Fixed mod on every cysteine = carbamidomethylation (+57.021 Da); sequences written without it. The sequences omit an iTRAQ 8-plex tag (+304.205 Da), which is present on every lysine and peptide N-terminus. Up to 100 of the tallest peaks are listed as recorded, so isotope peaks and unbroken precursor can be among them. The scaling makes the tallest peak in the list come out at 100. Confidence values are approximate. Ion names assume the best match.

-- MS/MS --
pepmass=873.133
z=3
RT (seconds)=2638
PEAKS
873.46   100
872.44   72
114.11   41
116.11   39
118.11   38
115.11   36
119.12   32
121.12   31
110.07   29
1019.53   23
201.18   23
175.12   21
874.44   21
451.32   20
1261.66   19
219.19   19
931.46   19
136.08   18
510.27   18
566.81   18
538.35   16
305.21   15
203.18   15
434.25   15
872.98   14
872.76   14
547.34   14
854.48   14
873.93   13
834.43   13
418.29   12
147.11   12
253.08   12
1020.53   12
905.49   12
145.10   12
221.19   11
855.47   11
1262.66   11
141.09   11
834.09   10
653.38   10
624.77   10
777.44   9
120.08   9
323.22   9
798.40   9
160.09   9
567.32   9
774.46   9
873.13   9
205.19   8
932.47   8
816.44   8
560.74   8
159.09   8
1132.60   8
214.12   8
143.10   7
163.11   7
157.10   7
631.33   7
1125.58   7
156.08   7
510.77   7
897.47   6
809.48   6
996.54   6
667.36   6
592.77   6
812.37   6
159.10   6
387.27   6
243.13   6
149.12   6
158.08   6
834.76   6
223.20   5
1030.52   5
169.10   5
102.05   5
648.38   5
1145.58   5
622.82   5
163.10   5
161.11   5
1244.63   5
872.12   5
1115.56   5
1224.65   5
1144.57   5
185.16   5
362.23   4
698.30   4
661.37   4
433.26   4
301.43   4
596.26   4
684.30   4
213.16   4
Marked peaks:
- 451.32: y1
- 538.35: y2
- 653.38: y3
- 816.44: y4
- 931.46: y5
- 1030.52: y6
- 1144.57: y7
- 434.25: b1
- 547.34: b2
- 648.38: b3
- 777.44: b4
- 905.49: b5
- 1019.53: b6
- 1132.60: b7
- 1261.66: b8
- 1244.63: b8-NH3
- 873.13: prec 3+
- 102.05: Imm-E
- 136.08: Imm-Y
- 114.11: tag reporter
- 115.11: tag reporter
- 116.11: tag reporter
- 118.11: tag reporter
- 119.12: tag reporter
- 121.12: tag reporter
- 932.47: y5 iso1
- 1020.53: b6 iso1
- 1145.58: y7 iso1
- 1262.66: b8 iso1
Ranking:
1. EITEQNIEIVNVDYN[+0.9840]SK, very high
Modified residues: deamidation on N15
Formula: C100[13C]14H185N27[15N]2O40
Calculated mass: 2616.3744 Da
Backbone bonds with an ion: 15 of 16
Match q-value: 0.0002
Source protein: Projectin (C7M84_009913, A0A423T5T3)
Neutral mass: 2616.377 Da
Order taken from the database: I9-V10

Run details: Sample: Penaeus vannamei. Conditions of this sample: material: hepatopancreas; treatment: white spot syndrome virus infection; time: 12 h post infection. Protease for the digest: trypsin. Data acquired on Q Exactive HF.